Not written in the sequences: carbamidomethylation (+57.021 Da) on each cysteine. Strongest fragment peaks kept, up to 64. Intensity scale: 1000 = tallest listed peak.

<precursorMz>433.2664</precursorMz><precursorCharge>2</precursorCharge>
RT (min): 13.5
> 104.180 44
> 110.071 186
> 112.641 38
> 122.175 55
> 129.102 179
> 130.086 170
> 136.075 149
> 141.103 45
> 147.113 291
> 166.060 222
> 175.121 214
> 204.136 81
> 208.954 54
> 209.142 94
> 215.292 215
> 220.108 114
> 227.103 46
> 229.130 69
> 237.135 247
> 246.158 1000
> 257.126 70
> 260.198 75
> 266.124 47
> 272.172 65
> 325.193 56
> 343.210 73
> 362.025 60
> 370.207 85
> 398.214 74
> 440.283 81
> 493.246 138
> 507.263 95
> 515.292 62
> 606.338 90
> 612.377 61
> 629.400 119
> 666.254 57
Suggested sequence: VHQQLIK (near certain, 99%)
Modifications: none; Elemental formula: C39H68N12O10; Bonds covered: 4 of 6; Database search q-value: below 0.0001; Protein: Small ribosomal subunit protein uS9 (rpsI, P9WH25); Protein positions: 64-70; Taxon: Mycobacterium tuberculosis; Precursor neutral mass: 864.518 Da; Order not fixed by the main ion series: V1-H2
Fragment matches: y1 +K = 147.113, y2 +I = 260.198, y5 +QQL = 629.400, b2 +VH = 237.135, b4 +QQ = 493.246, b5 +L = 606.338, y1-H2O = 129.102, y1-NH3 = 130.086, y5-NH3 = 612.377, a2 = 209.142, internal QQL = 370.207, Imm-H = 110.071

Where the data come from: The sample analysed here came from Mycobacterium tuberculosis. Recorded for this sample: material: cells; medium: Middlebrook 7H9 with OADC; extract: whole-cell lysate, in-gel trypsin digest. Proteins were proteolysed with trypsin. Data acquired on Q Exactive.